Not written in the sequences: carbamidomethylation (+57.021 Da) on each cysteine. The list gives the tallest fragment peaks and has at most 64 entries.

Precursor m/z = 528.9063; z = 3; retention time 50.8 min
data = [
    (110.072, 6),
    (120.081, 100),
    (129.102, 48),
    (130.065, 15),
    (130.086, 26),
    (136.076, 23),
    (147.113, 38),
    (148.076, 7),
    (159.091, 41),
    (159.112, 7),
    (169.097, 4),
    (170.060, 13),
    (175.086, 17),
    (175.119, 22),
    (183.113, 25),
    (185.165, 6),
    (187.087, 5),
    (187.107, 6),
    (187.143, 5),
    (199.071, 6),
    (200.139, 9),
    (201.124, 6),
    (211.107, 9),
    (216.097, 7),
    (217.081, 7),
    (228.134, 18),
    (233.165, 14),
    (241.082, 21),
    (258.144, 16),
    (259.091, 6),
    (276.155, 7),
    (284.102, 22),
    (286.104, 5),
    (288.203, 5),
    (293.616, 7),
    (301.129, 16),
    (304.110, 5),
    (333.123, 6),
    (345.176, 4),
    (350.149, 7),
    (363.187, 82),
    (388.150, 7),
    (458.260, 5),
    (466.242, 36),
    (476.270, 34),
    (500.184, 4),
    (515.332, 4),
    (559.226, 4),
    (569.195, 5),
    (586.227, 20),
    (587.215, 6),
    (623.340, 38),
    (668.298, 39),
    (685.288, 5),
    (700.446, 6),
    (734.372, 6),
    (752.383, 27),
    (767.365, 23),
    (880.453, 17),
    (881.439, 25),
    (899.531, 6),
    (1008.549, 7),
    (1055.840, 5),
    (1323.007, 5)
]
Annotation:
y1: 147.113
y2: 276.155
y3: 363.187
y4: 476.270
y5: 623.340
y6: 752.383
b2: 301.129
y1-H2O: 129.102
y1-NH3: 130.086
y2-H2O: 258.144
y3-H2O: 345.176
y4-H2O: 458.260
y6-H2O: 734.372
b2-NH3: 284.102
b5-H2O: 586.227
b5-NH3: 587.215
b6-H2O: 685.288
internal SV-CO: 159.112
internal SV-H2O: 169.097
internal LS-H2O: 183.113
internal SV: 187.107
internal TD-H2O: 199.071
internal LS: 201.124
internal NT: 216.097
internal TD: 217.081
internal EE-H2O: 241.082
internal EE: 259.091
Imm-F: 120.081
Imm-W: 159.091
Peptide candidates:
- WNTDSVEEFLSEK via the M+1 peak (probable, 85%)
Elemental formula: C70H102N16O26 | Calculated monoisotopic mass: 1582.7151 Da | Bond coverage: 7 of 12 | Source protein: Selenoprotein F (SELENOF, O60613) | Position in protein: 149-161 | Measured neutral mass: 1583.697 Da (M+1 peak) | Order not shown by the fragments: W1-N2, T3-E7

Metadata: The sample was prepared from Homo sapiens. The protein sample was treated with trypsin for digestion. Fragmentation by HCD.